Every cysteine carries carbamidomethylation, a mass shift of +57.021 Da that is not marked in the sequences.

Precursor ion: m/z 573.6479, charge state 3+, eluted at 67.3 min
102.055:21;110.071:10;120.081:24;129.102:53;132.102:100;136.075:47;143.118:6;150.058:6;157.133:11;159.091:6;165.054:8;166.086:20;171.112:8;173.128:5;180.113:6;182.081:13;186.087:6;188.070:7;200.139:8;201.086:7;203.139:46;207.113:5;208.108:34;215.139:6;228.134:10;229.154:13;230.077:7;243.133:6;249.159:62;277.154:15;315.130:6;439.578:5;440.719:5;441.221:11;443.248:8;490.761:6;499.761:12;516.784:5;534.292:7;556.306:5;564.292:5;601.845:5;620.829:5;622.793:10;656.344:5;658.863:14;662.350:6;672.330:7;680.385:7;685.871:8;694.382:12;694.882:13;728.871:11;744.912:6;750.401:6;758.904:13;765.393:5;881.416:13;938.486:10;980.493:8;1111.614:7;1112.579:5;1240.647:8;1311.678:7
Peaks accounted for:
y1 +L: 132.102
y2 +A: 203.139
b2 +YI: 277.154
b4 +KE: 534.292
b5 +Q: 662.350
b10++: 601.845
b11++ +N: 658.863
b12++ +A: 694.382
b13++ +E: 758.904
b12-NH3++: 685.871
a2: 249.159
internal LG-CO: 143.118
internal LG: 171.112
internal NA: 186.087
internal AE: 201.086
internal LE-CO: 215.139
internal LE: 243.133
internal ENA: 315.130
E immonium: 102.055
Y immonium: 136.075
b12++ 13C: 694.882
Peptide: YIKEQKLGLENAEAL (99%)
Elemental formula: C77H127N19O25 | Theoretical neutral mass: 1717.9251 Da | Error: -1.8 ppm | Explained intensity: 49% | Bond coverage: 8 of 14 | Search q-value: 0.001 | From protein: RNA-binding protein RO60 (RO60, P10155) | Stretches of unproven order: Y1-I2, K3-E4, K6-E10

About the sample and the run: In terms of species, the sample is from Homo sapiens. The sample: material: prefrontal cortex, sarkosyl-insoluble filament extract; clinical group: FTLD-TDP type C; extract: sarkosyl-insoluble, chymotrypsin digest; fraction: 2. Enzyme used for proteolysis: chymotrypsin. Peptides were fragmented with HCD and the spectra were recorded on Q Exactive Plus.